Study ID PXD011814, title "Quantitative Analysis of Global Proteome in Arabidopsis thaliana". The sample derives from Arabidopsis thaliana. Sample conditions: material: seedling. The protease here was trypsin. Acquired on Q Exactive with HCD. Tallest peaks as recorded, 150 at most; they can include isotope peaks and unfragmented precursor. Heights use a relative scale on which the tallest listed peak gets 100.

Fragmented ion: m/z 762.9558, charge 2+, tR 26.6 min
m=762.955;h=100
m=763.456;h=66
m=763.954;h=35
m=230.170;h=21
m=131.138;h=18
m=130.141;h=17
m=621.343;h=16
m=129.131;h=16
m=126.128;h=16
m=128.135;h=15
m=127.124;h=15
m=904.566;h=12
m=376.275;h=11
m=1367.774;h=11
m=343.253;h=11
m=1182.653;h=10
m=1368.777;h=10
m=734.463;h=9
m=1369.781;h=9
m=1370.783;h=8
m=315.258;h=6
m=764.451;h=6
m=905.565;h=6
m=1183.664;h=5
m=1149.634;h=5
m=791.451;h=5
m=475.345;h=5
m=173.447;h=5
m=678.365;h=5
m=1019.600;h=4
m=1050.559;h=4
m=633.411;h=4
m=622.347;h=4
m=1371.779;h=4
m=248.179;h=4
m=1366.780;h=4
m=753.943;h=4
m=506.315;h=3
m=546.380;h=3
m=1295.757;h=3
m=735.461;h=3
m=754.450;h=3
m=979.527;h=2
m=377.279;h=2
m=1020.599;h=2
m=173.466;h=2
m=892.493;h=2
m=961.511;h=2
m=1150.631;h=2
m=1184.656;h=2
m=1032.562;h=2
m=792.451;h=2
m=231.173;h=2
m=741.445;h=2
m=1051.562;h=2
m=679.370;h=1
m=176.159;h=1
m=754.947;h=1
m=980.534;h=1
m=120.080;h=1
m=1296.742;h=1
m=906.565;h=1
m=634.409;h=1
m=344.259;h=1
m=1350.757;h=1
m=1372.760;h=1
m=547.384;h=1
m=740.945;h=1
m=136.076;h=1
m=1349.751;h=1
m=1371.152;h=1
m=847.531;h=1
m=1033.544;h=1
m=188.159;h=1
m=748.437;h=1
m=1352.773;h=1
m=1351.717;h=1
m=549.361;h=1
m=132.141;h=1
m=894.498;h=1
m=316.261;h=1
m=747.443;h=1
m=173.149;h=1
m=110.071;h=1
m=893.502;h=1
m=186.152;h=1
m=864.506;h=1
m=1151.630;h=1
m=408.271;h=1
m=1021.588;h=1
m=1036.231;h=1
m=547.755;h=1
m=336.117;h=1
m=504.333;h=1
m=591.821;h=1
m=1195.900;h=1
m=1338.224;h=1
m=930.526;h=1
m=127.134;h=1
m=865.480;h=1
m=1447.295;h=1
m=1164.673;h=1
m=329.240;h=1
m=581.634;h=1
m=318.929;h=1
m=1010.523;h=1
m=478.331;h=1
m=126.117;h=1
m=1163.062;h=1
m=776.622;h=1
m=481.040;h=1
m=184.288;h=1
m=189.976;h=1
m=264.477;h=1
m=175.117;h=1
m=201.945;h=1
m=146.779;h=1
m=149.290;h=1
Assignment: (+229.16)-IYDGITSAVK(+229.16) (confidence 99%)
Mods: a TMT 6/10/11-plex tag on the N-terminus and a TMT 6/10/11-plex tag on K10
Theoretical neutral mass: 1523.8965 Da
Precursor mass error: +0.4 ppm
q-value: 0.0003
Neutral mass: 1523.897 Da
Order not shown by the fragments: none
Peaks accounted for: reporter ion 126.12 | reporter ion 126.13 | reporter ion 127.12 | reporter ion 127.13 | reporter ion 128.14 | reporter ion 129.13 | reporter ion 130.14 | reporter ion 131.14 | reporter ion iso1 132.14 | Imm-Y 136.08 | intact tag 230.17 | intact tag iso1 231.17 | a1+ 315.26 | a1+ iso1 316.26 | internal-YDG 336.12 | b1+ 343.25 | b1+ iso1 344.26 | y1+ 376.28 | y1+ iso1 377.28 | y2+ 475.35 | b2+ 506.32 | y3+ 546.38 | y3+ iso1 547.38 | b3+ 621.34 | b3+ iso1 622.35 | y4+ 633.41 | y4+ iso1 634.41 | b4+ 678.37 | b4+ iso1 679.37 | y5+ 734.46 | y5+ iso1 735.46 | prec-H2O++ 753.94 | prec-H2O++ iso1 754.45 | prec-H2O++ iso2 754.95 | prec++ 762.96 | a5+ 763.46 | b5+ 791.45 | b5+ iso1 792.45 | y6+ 847.53 | a6+ 864.51 | b6+ 892.49 | b6+ iso1 893.50 | b6+ iso2 894.50 | y7+ 904.57 | y7+ iso1 905.57 | y7+ iso2 906.57 | b7-H2O+ 961.51 | b7+ 979.53 | b7+ iso1 980.53 | y8+ 1019.60 | y8+ iso1 1020.60 | b8-H2O+ 1032.56 | b8+ 1050.56 | b8+ iso1 1051.56 | b9+ 1149.63 | b9+ iso1 1150.63 | b9+ iso2 1151.63 | y9+ 1182.65 | y9+ iso1 1183.66